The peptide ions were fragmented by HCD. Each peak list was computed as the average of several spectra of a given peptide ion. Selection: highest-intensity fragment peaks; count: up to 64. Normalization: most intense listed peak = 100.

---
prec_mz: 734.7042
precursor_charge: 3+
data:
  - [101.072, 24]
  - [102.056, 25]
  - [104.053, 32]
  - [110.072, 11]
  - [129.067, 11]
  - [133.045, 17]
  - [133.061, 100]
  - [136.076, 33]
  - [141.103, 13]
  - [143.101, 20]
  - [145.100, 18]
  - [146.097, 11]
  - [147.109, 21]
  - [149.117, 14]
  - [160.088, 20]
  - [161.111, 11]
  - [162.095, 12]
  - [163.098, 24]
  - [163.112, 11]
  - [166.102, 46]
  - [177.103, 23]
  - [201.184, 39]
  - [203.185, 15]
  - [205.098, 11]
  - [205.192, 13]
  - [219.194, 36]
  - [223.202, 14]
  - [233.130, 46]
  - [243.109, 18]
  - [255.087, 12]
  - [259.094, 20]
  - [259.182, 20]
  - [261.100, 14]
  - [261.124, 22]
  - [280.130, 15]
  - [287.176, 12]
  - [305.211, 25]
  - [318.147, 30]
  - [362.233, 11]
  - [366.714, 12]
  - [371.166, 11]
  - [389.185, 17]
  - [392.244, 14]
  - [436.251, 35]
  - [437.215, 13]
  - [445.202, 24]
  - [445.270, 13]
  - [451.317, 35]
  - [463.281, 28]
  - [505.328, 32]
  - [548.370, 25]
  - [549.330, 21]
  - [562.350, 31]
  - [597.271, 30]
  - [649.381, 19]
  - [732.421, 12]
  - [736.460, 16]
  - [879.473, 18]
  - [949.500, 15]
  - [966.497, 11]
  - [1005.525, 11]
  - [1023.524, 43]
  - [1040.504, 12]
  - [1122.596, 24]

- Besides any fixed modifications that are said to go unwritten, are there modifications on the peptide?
  Yes. On the peptide: an iTRAQ 8-plex tag on the N-terminus.

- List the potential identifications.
  (itraq8)-GTVSTESGVLNQQPYGFN, 99%

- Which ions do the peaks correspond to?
  * 133.06 = y1
* 280.13 = y2
* 597.27 = y5
* 362.23 = b1
* 463.28 = b2
* 562.35 = b3
* 649.38 = b4
* 879.47 = b6
* 966.50 = b7
* 1023.52 = b8
* 1122.60 = b9
* 445.27 = b2-H2O
* 732.42 = b5-H2O
* 1005.53 = b8-H2O
* 318.15 = internal PYG
* 371.17 = internal NQQ
* 389.19 = internal QPY
* 101.07 = Imm-Q
* 102.06 = Imm-E
* 136.08 = Imm-Y
* 305.21 = cleaved tag